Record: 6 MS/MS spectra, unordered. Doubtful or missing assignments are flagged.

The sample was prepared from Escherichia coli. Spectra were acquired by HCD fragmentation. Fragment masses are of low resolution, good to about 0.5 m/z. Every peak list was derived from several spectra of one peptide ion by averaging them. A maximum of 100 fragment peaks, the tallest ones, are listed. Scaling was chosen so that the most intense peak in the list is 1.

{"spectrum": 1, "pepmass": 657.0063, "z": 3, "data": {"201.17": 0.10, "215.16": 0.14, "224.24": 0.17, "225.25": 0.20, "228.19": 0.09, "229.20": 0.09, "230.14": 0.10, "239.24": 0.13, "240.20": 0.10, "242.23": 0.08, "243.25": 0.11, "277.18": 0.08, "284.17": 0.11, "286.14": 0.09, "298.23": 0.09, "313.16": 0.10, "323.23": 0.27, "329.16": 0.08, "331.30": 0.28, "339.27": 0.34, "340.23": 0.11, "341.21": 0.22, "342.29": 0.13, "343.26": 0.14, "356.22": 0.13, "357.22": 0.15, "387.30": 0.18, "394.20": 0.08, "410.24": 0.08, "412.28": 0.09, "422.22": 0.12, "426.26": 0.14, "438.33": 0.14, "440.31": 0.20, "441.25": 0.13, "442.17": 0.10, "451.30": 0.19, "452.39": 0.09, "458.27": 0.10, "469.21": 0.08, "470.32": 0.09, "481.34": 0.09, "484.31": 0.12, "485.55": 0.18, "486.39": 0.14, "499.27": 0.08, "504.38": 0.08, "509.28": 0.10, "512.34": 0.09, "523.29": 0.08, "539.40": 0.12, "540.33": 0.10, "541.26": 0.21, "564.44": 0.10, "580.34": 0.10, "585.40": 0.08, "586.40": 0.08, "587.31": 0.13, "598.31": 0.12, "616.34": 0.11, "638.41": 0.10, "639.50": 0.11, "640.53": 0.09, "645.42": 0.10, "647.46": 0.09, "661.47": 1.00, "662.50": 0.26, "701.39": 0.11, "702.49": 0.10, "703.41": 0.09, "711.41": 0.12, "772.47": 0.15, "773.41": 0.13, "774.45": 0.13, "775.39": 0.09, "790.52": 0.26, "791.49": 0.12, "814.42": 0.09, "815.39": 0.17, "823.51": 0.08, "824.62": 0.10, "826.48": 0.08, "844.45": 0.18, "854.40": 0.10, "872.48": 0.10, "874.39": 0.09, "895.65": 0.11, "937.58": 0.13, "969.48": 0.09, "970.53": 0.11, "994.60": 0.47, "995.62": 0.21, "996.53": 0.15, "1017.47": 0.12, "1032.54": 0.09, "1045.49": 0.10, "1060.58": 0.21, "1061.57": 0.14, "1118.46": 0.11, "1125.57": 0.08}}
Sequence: EGATVTGLDMGFEPL(+6)QVAK, very likely
Order not shown by the fragments: E1-V5, T6-G7, L8-D9, L15-K19
Matched peaks:
  341.21 b(4)-18
  458.27 b(5)
  564.44 y(5)
  616.34 b(7)
  661.47 y(6)
  662.50 y(6) M+1
  711.41 b(8)-18
  790.52 y(7)
  791.49 y(7) M+1
  844.45 b(9)
  937.58 y(8)
  994.60 y(9)
  995.62 y(9) M+1
  1032.54 b(11)
  1125.57 y(10)

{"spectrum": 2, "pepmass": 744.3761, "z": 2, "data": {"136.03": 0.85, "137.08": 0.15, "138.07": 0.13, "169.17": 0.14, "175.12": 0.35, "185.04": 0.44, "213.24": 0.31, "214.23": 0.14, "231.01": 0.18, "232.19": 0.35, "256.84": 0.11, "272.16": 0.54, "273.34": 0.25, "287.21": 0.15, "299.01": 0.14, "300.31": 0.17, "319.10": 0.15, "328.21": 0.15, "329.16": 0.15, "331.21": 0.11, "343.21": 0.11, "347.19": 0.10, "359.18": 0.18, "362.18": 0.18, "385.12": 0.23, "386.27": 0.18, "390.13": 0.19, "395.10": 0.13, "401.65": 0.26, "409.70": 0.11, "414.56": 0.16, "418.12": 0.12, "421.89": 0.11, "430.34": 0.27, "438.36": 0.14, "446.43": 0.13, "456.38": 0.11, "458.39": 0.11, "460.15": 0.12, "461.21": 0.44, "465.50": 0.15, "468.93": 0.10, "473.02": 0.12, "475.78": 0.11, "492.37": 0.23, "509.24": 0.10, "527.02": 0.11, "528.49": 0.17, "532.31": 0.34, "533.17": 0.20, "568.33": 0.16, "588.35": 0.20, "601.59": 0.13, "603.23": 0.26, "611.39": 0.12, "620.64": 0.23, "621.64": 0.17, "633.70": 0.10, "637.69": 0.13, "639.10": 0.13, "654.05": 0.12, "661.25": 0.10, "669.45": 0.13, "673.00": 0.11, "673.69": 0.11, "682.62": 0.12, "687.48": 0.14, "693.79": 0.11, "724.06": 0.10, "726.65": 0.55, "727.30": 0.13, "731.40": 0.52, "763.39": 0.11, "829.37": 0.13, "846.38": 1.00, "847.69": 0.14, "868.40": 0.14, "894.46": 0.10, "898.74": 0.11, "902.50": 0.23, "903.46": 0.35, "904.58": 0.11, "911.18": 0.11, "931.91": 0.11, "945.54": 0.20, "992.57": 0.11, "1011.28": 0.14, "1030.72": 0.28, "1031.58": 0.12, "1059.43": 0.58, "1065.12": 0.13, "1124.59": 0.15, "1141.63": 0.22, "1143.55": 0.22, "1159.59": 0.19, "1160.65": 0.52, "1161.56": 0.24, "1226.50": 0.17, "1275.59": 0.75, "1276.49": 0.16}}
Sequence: LVN(deam)TNVDQAAAASGR, near certain
Order not shown by the fragments: L1-V2
Matched peaks:
  175.12 y(1)
  185.04 a(2)
  213.24 b(2)
  232.19 y(2)
  319.10 y(3)
  328.21 b(3)
  390.13 y(4)
  461.21 y(5)
  532.31 y(6)
  603.23 y(7)
  731.40 y(8)
  829.37 y(9)-17
  846.38 y(9)
  868.40 b(8)-17
  945.54 y(10)
  1059.43 y(11)
  1143.55 y(12)-17
  1160.65 y(12)
  1161.56 y(12) M+1
  1275.59 y(13)
  1276.49 y(13) M+1

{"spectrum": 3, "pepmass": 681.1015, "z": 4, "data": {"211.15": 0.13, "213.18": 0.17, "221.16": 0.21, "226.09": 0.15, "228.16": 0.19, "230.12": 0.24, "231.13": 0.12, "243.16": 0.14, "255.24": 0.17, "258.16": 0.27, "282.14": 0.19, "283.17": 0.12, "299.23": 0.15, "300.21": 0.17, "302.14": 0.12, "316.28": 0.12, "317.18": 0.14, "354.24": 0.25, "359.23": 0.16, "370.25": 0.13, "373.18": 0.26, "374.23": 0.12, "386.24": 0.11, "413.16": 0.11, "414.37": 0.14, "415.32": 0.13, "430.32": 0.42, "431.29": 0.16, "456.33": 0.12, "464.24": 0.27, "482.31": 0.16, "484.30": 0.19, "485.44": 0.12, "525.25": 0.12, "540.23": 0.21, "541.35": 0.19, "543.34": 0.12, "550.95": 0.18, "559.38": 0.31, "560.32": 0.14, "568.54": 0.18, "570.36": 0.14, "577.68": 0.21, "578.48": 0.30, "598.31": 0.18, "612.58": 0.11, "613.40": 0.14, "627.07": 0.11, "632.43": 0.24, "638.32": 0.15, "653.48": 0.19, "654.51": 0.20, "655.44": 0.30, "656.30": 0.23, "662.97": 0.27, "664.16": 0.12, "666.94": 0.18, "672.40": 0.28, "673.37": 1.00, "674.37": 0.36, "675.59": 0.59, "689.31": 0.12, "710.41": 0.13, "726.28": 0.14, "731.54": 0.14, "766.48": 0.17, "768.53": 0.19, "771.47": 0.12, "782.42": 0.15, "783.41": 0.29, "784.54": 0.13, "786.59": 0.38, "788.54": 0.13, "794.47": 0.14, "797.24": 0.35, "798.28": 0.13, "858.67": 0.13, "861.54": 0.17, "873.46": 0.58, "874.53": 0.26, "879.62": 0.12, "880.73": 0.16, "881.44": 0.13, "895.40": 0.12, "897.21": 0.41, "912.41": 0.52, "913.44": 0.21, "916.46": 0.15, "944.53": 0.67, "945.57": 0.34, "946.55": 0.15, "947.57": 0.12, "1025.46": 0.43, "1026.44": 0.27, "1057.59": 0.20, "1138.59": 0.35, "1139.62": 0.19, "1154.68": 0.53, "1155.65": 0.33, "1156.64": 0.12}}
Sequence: AWDPQQGEILLNDSPIASLNEAALR, near certain
Order not shown by the fragments: A1-W2, P4-Q5, L11-S14, A23-R25
Matched peaks:
  230.12 a(2)
  258.16 b(2)
  359.23 y(3)
  373.18 b(3)
  430.32 y(4)
  431.29 y(4) M+1
  559.38 y(5)
  560.32 y(5) M+1
  598.31 b(5)
  673.37 y(6)
  674.37 y(6) M+1
  726.28 b(6)
  783.41 b(7)
  786.59 y(7)
  873.46 y(8)
  874.53 y(8) M+1
  895.40 b(8)-17
  912.41 b(8)
  913.44 b(8) M+1
  944.53 y(9)
  945.57 y(9) M+1
  1025.46 b(9)
  1026.44 b(9) M+1
  1057.59 y(10)
  1138.59 b(10)
  1139.62 b(10) M+1
  1154.68 y(11)
  1155.65 y(11) M+1

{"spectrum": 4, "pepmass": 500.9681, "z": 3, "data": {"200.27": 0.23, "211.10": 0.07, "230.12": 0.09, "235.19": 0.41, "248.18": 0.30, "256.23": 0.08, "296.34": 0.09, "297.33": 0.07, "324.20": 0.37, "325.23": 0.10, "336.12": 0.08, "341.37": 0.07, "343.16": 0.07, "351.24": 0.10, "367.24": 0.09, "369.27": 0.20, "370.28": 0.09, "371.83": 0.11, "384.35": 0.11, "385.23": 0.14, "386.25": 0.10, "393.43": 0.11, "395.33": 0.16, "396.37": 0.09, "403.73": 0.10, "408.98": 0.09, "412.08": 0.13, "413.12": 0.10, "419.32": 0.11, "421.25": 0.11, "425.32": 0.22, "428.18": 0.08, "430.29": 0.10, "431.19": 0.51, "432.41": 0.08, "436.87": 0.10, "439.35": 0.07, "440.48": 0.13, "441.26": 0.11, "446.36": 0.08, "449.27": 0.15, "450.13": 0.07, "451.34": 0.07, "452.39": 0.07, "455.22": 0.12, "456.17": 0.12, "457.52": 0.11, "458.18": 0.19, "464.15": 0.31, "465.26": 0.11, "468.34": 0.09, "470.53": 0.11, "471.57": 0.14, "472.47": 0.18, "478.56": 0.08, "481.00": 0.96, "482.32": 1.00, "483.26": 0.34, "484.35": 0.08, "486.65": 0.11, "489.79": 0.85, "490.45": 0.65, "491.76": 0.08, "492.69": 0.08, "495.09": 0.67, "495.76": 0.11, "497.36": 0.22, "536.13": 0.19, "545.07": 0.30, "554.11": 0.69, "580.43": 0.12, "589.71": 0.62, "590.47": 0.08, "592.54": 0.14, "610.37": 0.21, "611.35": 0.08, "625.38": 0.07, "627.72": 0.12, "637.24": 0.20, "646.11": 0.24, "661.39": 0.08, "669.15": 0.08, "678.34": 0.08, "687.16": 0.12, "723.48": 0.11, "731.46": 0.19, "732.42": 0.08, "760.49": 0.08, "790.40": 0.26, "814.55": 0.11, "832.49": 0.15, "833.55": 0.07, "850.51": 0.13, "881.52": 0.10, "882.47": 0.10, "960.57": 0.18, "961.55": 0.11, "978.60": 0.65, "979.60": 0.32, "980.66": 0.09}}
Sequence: Q(pyro)VLAKPGTIKPHTK, near certain
Order not shown by the fragments: G7-T8, T13-K14
Matched peaks:
  211.10 b(2)
  230.12 y(2)-18
  248.18 y(2)
  324.20 b(3)
  385.23 y(3)
  395.33 b(4)
  431.19 y(12)(3+)
  446.36 b(9)(2+)
  464.15 y(13)(3+)
  482.32 y(4)
  483.26 y(4) M+1
  489.79 y(9)(2+)
  495.09 p-18(3+)
  554.11 y(10)(2+)
  589.71 y(11)(2+)
  610.37 y(5)
  611.35 y(5) M+1
  646.11 y(12)(2+)
  723.48 y(6)
  760.49 b(8)-18
  881.52 y(8)
  978.60 y(9)
  979.60 y(9) M+1

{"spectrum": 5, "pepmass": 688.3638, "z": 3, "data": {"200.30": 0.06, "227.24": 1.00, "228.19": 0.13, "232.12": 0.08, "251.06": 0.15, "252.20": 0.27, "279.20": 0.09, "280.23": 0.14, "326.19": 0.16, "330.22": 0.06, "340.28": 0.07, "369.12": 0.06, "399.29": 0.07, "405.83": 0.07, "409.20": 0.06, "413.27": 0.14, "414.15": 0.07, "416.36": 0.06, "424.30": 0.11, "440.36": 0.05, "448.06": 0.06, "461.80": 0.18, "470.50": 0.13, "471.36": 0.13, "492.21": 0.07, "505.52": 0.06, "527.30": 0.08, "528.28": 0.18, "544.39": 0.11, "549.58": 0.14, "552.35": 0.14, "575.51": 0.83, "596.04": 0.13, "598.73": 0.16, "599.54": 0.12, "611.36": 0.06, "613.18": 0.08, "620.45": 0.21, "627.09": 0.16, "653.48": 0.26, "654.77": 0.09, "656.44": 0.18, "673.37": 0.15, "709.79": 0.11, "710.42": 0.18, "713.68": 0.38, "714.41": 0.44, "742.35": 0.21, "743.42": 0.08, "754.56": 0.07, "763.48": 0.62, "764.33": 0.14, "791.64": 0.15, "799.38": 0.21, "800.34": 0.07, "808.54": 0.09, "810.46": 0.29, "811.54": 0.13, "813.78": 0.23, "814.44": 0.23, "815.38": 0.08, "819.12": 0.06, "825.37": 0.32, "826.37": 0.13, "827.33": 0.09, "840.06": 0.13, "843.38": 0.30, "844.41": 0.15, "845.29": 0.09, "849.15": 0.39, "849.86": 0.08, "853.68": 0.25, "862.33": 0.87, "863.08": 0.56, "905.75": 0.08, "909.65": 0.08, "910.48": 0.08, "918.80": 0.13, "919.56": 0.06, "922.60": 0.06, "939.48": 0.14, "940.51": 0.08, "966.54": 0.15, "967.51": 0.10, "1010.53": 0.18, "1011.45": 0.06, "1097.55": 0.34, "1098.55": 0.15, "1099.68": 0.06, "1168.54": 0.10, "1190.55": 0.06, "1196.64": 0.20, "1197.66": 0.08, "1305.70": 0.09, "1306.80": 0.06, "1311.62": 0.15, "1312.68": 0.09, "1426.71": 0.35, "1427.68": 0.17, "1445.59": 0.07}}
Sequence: ILIPTVN(deam)DVSAEHEQALGR, near certain
Order not shown by the fragments: A16-L17, G18-R19
Matched peaks:
  227.24 b(2)
  232.12 y(2)
  340.28 b(3)
  399.29 y(4)-17
  405.83 y(7)(2+)
  416.36 y(4)
  470.50 y(8)(2+) or y(13)-18(3+)
  527.30 b(10)(2+) or y(5)-17
  544.39 y(5)
  549.58 y(10)(2+)
  575.51 y(16)(3+)
  598.73 y(11)(2+)
  613.18 y(17)(3+)
  656.44 y(12)(2+) or y(6)-17
  673.37 y(6)
  713.68 y(13)(2+)
  754.56 y(14)-18(2+)
  763.48 y(14)(2+)
  810.46 y(7)
  811.54 y(7) M+1
  813.78 y(15)(2+)
  862.33 y(16)(2+)
  939.48 y(8)
  940.51 y(8) M+1
  966.54 b(9)
  967.51 b(9) M+1
  1010.53 y(9)
  1011.45 y(9) M+1
  1097.55 y(10)
  1098.55 y(10) M+1
  1196.64 y(11)
  1197.66 y(11) M+1
  1311.62 y(12)
  1312.68 y(12) M+1
  1426.71 y(13)
  1427.68 y(13) M+1

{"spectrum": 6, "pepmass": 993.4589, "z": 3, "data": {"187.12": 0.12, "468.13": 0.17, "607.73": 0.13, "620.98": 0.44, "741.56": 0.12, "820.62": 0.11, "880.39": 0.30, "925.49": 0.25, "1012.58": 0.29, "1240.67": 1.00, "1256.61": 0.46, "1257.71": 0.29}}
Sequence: Q(pyro)STWYM(ox)GLGTDIDTGLPMSLSMNVYAK, toss-up / Q(pyro)STWYMGLGTDIDTGLPM(ox)SLSMNVYAK, long shot
The doubt is over which residue is modified.
Matched peaks for the first candidate:
  468.13 b(4)-18
  620.98 y(11)(2+)
  925.49 y(8)
  1012.58 y(9)
  1240.67 y(11)